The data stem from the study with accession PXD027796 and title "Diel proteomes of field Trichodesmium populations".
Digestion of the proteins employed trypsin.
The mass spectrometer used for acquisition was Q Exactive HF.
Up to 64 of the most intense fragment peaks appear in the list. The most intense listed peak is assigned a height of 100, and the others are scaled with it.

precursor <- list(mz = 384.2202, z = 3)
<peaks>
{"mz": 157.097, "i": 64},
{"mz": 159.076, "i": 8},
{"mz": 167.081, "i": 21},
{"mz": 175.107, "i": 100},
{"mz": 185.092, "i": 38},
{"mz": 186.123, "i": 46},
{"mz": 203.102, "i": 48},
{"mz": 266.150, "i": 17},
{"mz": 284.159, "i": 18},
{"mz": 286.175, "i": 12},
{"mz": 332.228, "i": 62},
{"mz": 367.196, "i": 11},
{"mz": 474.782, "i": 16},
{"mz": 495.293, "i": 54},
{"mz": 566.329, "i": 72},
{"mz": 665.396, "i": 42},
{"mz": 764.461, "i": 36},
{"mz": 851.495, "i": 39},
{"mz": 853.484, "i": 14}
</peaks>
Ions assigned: 175.107 = a2+; 566.329 = y5+; 332.228 = y3+; 495.293 = y4+; 203.102 = b2+; 186.123 = GK internal; 665.396 = y6+; 851.495 = y8+; 185.092 = b2-H2O+; 764.461 = y7+; 284.159 = PSV internal; 266.150 = PSV-H2O internal; 474.782 = y9++; 286.175 = SVV internal
Plausible peptides:
* TTPSVVAYGKK, very strong, 99%
Modified residues: none
Elemental formula: C52H87N13O16
Theoretical neutral mass: 1149.6394 Da
Bond coverage: 7 of 10
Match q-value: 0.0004
Precursor neutral mass: 1149.639 Da
Stretches of unproven order: G9-K11